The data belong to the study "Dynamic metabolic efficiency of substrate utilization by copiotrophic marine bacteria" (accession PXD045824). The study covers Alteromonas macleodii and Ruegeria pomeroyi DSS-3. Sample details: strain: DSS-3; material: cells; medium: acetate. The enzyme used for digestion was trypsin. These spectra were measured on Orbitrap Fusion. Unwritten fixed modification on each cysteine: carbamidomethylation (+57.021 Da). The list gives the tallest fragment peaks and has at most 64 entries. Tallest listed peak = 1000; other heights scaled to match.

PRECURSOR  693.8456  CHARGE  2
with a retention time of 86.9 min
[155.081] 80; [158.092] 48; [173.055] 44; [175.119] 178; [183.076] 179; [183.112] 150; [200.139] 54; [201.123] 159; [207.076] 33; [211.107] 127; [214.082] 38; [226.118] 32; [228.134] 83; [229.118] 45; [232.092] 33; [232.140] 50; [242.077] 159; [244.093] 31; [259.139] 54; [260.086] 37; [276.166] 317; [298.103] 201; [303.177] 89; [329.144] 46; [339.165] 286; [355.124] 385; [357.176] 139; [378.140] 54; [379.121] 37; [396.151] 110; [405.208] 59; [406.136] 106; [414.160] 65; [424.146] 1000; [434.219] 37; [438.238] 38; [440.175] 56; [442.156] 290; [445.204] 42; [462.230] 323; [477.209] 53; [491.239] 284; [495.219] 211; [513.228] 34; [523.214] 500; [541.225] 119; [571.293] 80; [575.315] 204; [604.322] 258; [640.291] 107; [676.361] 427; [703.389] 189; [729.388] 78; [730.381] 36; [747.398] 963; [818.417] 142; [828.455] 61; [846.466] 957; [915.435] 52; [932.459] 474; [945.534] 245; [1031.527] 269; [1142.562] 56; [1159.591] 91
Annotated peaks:
b5-H2O	424.146
y7	747.398
y8	846.466
b6-H2O	523.214
y6	676.361
b4	355.124
y4	462.230
y2	276.166
b5	442.156
y9	945.534
y5	575.315
b3	298.103
b2	183.076
y1	175.119
int. DGS-H2O	242.077
b6	541.225
b7	640.291
a2	155.081
y7-H2O	729.388
a5	414.160
y8-H2O	828.455
y3	405.208
y2-NH3	259.139
y1-NH3	158.092
int. DG	173.055
y4-NH3	445.204
int. DGS	260.086
a6	513.228
int. ADG	244.093
Sequences that fit: {"(pyro)-QADGSVVATLGETR": "99%"}
Elemental formula: C57H95N17O23
Calculated monoisotopic mass: 1385.6787 Da
Mass error: -1.5 ppm
Backbone bonds with an ion: 12 of 13
Neutral mass: 1385.677 Da
Order taken from the database: Q1-A2